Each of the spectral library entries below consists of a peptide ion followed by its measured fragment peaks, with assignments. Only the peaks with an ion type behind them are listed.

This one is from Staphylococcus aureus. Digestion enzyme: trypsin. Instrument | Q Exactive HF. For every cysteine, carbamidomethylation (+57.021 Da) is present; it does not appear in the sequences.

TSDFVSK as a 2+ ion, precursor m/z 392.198
[74.061,1.000] a1
[72.081,0.865] immonium V
[129.102,0.828] y1-H2O
[84.081,0.632] immonium K-NH3
[147.113,0.510] y1
[120.081,0.479] immonium F
[234.145,0.472] y2
[161.092,0.376] a2
[130.086,0.314] y1-NH3
[350.135,0.144] internal-SDF
[189.087,0.115] b2
[216.134,0.109] y2-H2O
[333.213,0.107] y3
[171.077,0.077] b2-H2O
[480.283,0.075] y4
[88.040,0.056] immonium D
[60.045,0.051] immonium S
[101.108,0.051] immonium K
[286.103,0.047] b3-H2O
Certainty: 0.99

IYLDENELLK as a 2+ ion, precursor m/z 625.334
[136.076,1.000] immonium Y
[249.160,0.651] a2
[277.155,0.168] b2
[973.520,0.148] y8
[860.436,0.126] y7
[488.163,0.119] internal-DENE
[147.113,0.116] y1
[129.102,0.082] y1-H2O
[373.281,0.077] y3
[260.197,0.075] y2
[130.086,0.069] y1-NH3
[357.177,0.066] internal-NEL
[745.409,0.064] y6
[359.120,0.053] internal-DEN
[616.367,0.047] y5
[373.135,0.044] internal-ENE
[355.125,0.038] internal-ENE-H2O
[102.056,0.038] immonium E
[1136.584,0.036] y9
Certainty: 0.90

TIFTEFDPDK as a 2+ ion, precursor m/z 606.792
[187.144,1.000] a2
[86.097,0.888] immonium L/I
[120.081,0.697] immonium F
[359.192,0.530] y3
[129.102,0.358] y1-H2O
[147.113,0.221] y1
[84.045,0.210] immonium E-H2O
[215.139,0.182] b2
[84.081,0.174] immonium K-NH3
[130.086,0.112] y1-NH3
[197.129,0.109] b2-H2O
[262.140,0.107] y2
[998.445,0.059] y8
[851.377,0.053] y7
[621.288,0.053] y5
[102.055,0.051] immonium E
[474.219,0.050] y4
Certainty: 0.99

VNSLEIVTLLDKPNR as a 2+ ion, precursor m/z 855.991
[514.310,1.000] y4
[956.552,0.514] y8
[1055.621,0.504] y9
[214.119,0.309] b2
[1168.705,0.307] y10
[301.151,0.287] b3
[283.140,0.282] b3-H2O
[1297.748,0.262] y11
[386.215,0.247] y3
[742.420,0.179] y6
[444.209,0.164] internal-NSLE
[629.336,0.140] y5
[330.166,0.136] internal-SLE
[243.134,0.115] internal-LE
[201.123,0.113] internal-SL
[543.277,0.100] b5
[315.166,0.092] internal-NSL
[173.129,0.091] internal-SL-CO
[175.119,0.089] y1
[202.082,0.088] internal-NS
[396.224,0.082] b4-H2O
[497.281,0.070] y4-NH3
[443.250,0.069] internal-SLEI
[215.139,0.067] internal-TL
[525.267,0.064] b5-H2O
[1497.863,0.064] y13
[297.156,0.063] internal-NSL-H2O
[197.092,0.062] b2-NH3
[1410.829,0.054] y12
[185.165,0.049] internal-IV-CO
[369.187,0.047] y3-NH3
[296.197,0.047] internal-IVT-H2O
[312.155,0.041] internal-SLE-H2O
[526.247,0.041] b5-NH3
[1038.600,0.040] y9-NH3
[213.160,0.038] internal-IV
[939.530,0.038] y8-NH3
[342.202,0.038] internal-EIV
[1280.732,0.037] y11-NH3
[284.124,0.037] b3-NH3
[414.234,0.035] b4
[314.207,0.034] internal-IVT
[184.072,0.034] internal-NS-H2O
[656.361,0.034] b6
[1279.738,0.033] y11-H2O
[356.218,0.032] internal-LEI
[639.333,0.031] b6-NH3
[612.305,0.030] y5-NH3
[397.204,0.027] b4-NH3
Certainty: 0.99

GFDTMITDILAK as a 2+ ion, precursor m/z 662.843
[120.081,1.000] immonium F
[177.102,0.716] a2
[129.102,0.378] y1-H2O
[147.113,0.245] y1
[104.053,0.224] immonium M
[205.098,0.188] b2
[130.087,0.184] y1-NH3
[330.165,0.166] internal-ITD
[201.123,0.165] y2-NH3
[660.391,0.140] y6
[218.150,0.109] y2
[773.479,0.109] y7
[331.234,0.088] y3
[320.124,0.083] b3
[461.206,0.078] internal-DTMI
[443.250,0.075] internal-ITDI
[312.156,0.072] internal-ITD-H2O
Certainty: 0.99

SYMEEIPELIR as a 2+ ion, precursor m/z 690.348
[223.108,1.000] a2
[627.382,0.818] y5
[251.103,0.385] b2
[740.467,0.296] y6
[998.552,0.286] y8
[869.509,0.276] y7
[136.076,0.258] immonium Y
[175.119,0.240] y1
[261.090,0.238] internal-ME
[104.053,0.224] immonium M
[1129.592,0.197] y9
[340.187,0.180] internal-EIP
[390.133,0.180] internal-MEE
[401.287,0.123] y3
[233.096,0.121] internal-ME-CO
[227.103,0.120] internal-PE
[227.175,0.105] internal-LI
[610.356,0.094] y5-NH3
[259.093,0.084] internal-EE
[199.181,0.065] internal-LI-CO
[980.541,0.052] y8-H2O
[267.117,0.049] internal-YM-CO
[453.271,0.046] internal-IPEL
[382.143,0.042] b3
[384.260,0.039] y3-NH3
[271.177,0.035] y2-NH3
[288.203,0.033] y2
[158.092,0.030] y1-NH3
[241.082,0.029] internal-EE-H2O
[530.330,0.028] y4
[851.498,0.028] y7-H2O
[199.108,0.028] internal-PE-CO
[364.132,0.027] b3-H2O
[511.187,0.027] b4
[243.134,0.025] internal-EI
[314.195,0.024] y5^2
[102.055,0.023] immonium E
[295.112,0.022] internal-YM
[215.139,0.021] internal-EI-CO
Certainty: 0.99